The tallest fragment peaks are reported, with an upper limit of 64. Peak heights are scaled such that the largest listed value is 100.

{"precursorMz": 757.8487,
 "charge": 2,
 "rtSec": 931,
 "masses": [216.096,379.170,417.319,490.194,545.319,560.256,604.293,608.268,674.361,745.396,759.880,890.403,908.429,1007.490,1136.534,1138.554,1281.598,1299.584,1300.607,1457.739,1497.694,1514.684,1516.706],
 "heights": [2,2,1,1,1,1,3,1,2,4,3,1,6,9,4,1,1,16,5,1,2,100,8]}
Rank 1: SQYEVM[+31.9898]AEQNRK - 0.90
Mass error: -0.2 ppm
Explained intensity: 84%
Bonds covered: 7 of 11
Source protein: Keratin, type I cytoskeletal 19 (KRT19, P08727)
Measured neutral mass: 1513.683 Da
Order not fixed by the main ion series: S1-Q2, Q9-K12
Assignments:
prec+ 1514.68
y10+ 1299.58
y8+ 1007.49
y7+ 908.43
y9+ 1136.53
y6+ 745.40
b2+ 216.10
y5+ 674.36
y7-H2O+ 890.40
b4-H2O+ 490.19
y4+ 545.32
y10-H2O+ 1281.60
y9-NH3++ 560.26

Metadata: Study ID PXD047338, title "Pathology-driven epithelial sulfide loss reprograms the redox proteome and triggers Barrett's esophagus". Sampled organism(s): Homo sapiens. Sample details: material: esophageal biopsy. Digest: trypsin. Instrument: timsTOF Pro 2.